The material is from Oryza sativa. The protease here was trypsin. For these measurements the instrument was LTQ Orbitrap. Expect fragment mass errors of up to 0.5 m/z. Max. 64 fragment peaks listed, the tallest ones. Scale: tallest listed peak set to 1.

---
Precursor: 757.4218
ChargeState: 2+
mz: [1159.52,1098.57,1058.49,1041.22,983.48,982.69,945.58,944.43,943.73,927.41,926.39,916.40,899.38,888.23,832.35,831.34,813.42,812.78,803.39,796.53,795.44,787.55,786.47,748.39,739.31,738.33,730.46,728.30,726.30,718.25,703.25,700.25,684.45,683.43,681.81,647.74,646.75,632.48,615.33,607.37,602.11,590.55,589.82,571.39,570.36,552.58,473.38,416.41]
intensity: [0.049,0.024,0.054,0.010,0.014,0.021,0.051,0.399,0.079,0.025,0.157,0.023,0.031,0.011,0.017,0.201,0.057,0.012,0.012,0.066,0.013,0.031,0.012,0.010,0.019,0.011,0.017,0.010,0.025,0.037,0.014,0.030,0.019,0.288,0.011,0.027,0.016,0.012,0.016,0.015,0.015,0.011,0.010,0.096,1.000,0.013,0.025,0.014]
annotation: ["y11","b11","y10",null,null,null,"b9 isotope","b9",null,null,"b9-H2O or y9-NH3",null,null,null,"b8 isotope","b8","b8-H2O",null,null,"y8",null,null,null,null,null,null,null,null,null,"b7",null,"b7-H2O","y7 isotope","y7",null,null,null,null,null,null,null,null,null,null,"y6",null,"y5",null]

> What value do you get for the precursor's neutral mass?
Multiplying (m/z − 1.00728) by 2 gives a neutral mass of 1512.829 Da.

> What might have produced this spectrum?
LGALTDFLLPGPGSR
Confidence in the match: 0.99

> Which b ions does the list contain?
b7, b8, b9 and b11.

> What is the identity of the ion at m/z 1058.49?
That peak, m/z 1058.49, is y10: the last 10 residues (DFLLPGPGSR), charge 1+.

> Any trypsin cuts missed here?
No missed sites.

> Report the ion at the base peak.
The m/z 570.36 peak is y6, meaning the last 6 residues (PGPGSR), charge 1+.